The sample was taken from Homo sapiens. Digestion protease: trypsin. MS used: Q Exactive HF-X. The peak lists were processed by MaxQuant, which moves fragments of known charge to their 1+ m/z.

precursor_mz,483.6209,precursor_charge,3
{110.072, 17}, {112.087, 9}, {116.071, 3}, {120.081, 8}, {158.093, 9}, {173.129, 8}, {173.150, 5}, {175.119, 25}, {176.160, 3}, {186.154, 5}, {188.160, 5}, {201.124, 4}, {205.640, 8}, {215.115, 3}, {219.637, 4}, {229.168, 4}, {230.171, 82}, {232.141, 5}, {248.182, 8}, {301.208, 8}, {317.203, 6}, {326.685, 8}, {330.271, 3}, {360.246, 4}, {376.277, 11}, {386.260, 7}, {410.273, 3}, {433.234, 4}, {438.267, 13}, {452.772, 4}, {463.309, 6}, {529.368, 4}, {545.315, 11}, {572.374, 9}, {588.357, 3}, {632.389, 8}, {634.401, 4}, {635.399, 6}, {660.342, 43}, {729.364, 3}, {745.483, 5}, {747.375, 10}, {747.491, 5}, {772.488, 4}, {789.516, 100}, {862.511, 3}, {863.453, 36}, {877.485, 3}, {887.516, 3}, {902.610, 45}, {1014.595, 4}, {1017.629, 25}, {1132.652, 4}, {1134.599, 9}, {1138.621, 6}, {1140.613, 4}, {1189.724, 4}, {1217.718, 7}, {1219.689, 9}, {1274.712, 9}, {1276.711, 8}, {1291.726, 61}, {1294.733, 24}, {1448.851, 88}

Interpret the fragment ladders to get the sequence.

Converting the precursor at m/z 483.6209 (3+) to neutral mass gives 1447.841 Da.

Beginning at water plus a proton (19.018), read the y ions from the C-terminus:
y1 175.119: +156.101 = R
y2 232.141: +57.022 = G
y 789.516: +557.375 = a stretch that the mass alone does not identify
y 1017.629: +228.113 = a gap that fits D + L/I, or E + V, or M + P (order open)
y 1132.652: +115.023 = D
The gap from the last y ion to the whole peptide (MH+) is 316.20, which corresponds to S with the terminal +229.16

Start at 1.007 (a proton) and follow the b series from the N-terminus:
b1 317.203: +316.196 = S with the terminal +229.16
b3 545.315: +228.112 = a gap that fits D + L/I, or E + V, or M + P (order open)
b4 660.342: +115.027 = D
b5 747.375: +87.033 = S
b7 1217.718: +470.343 = a gap that fits K(+229.16) + L/I (order open)
From the last b ion to the whole peptide (MH+, less water): 213.12 = a gap that fits G + R, or N + V (order open)

Across the two ladders, b 545.315 to the complement of y 1017.629: 113.09 = L/I

Together the steps give [TMT6plex]-SDLDS[470.343]GR, with each open stretch written as its mass. L stands for leucine or isoleucine, which have the same mass.

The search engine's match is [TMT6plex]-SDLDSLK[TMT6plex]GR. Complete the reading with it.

The gap of 470.343 is LK[TMT6plex], calculated 470.342.
Whole peptide: calculated 1447.840 Da, measured 1447.841.

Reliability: 99%
Assignments: 112.087 (R-NH3 immonium) | 158.093 (y1-NH3) | 175.119 (y1) | 215.115 (y2-NH3) | 230.171 (tag ion) | 232.141 (y2) | 317.203 (b1) | 386.260 (y5-H2O++) | 452.772 (y6++) | 545.315 (b3) | 572.374 (y3-NH3) | 660.342 (b4) | 729.364 (b5-H2O) | 747.375 (b5) | 772.488 (y5-NH3) | 789.516 (y5) | 887.516 (y6-NH3) | 1017.629 (y7) | 1132.652 (y8) | 1189.724 (a7) | 1217.718 (b7) | 1448.851 (precursor)